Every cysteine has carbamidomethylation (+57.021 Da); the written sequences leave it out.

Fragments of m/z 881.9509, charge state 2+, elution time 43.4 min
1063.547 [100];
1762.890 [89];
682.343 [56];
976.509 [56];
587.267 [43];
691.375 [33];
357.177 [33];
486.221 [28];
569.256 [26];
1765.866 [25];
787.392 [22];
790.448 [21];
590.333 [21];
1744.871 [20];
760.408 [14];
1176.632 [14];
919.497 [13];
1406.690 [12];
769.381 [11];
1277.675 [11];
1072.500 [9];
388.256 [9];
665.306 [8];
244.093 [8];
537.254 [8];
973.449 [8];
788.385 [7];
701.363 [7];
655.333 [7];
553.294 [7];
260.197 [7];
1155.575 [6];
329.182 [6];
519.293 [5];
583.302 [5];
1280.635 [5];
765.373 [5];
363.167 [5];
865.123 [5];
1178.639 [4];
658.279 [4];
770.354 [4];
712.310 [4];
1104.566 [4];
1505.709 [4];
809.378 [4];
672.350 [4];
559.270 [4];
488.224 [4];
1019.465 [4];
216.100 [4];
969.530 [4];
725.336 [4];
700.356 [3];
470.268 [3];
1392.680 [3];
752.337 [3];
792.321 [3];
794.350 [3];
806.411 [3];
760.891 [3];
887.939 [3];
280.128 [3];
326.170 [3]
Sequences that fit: {"NEIETISGEVTAMQIK": "99%"}
Modified residues: none; Monoisotopic mass: 1761.8819 Da; Precursor mass error: +3.1 ppm; Share of listed intensity explained: 75%; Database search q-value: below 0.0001; Source protein: Uncharacterized protein (SAMN05444388_11124, A0A1M5T826); Position in protein: 532-547; Species: Flavobacterium johnsoniae; Precursor neutral mass: 1761.887 Da
Labelled peaks:
| m/z | ion |
|---|---|
| 216.10 | a2 |
| 244.09 | b2 |
| 260.20 | y2 |
| 329.18 | a3 |
| 357.18 | b3 |
| 388.26 | y3 |
| 486.22 | b4 |
| 519.29 | y4 |
| 559.27 | a5 |
| 569.26 | b5-H2O |
| 587.27 | b5 |
| 590.33 | y5 |
| 682.34 | b6-H2O |
| 691.38 | y6 |
| 700.36 | b6 |
| 760.41 | y14²⁺ |
| 769.38 | b7-H2O |
| 770.35 | b7-NH3 |
| 787.39 | b7 |
| 790.45 | y7 |
| 919.50 | y8 |
| 973.45 | b9 |
| 976.51 | y9 |
| 1063.55 | y10 |
| 1176.63 | y11 |
| 1277.68 | y12 |
| 1762.89 | parent |

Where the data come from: Sample organism: Flavobacterium johnsoniae. Protein cleavage by trypsin. Acquired on timsTOF Pro.